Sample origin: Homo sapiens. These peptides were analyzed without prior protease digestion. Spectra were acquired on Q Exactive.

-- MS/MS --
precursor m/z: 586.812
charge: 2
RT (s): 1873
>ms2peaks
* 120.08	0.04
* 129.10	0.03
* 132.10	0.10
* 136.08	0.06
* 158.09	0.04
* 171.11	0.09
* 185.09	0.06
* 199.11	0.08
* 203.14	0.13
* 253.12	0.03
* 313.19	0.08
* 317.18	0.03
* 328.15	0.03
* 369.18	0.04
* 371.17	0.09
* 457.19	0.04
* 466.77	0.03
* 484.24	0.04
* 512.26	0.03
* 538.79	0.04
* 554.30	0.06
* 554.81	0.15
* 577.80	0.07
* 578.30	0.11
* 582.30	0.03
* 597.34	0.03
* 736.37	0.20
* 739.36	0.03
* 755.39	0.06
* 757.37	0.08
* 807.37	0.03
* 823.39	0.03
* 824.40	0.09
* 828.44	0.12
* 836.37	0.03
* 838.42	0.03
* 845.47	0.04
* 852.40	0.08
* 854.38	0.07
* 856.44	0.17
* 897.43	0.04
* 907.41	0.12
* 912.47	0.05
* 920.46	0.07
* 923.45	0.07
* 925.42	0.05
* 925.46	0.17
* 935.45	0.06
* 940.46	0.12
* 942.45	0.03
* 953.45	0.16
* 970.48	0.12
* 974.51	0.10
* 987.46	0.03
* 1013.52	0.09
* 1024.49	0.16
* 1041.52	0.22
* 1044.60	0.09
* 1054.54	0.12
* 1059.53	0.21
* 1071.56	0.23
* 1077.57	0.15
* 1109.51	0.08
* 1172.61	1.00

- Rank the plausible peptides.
  1. TPEEKTAVNAL - 99%

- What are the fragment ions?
  y1 at 132.10, a2 at 171.11, b2 at 199.11, y2 at 203.14, y3 at 317.18, b3 at 328.15, b4 at 457.19, internal PEEK at 484.24, b10-H2O^2 at 512.26, parent-H2O^2 at 577.80, parent-NH3^2 at 578.30, b7-H2O at 739.36, b7 at 757.37, y8 at 845.47, b8 at 856.44, b9 at 970.48, y9 at 974.51, a10 at 1013.52, b10-NH3 at 1024.49, b10 at 1041.52, y10-NH3 at 1054.54, y10 at 1071.56, parent at 1172.61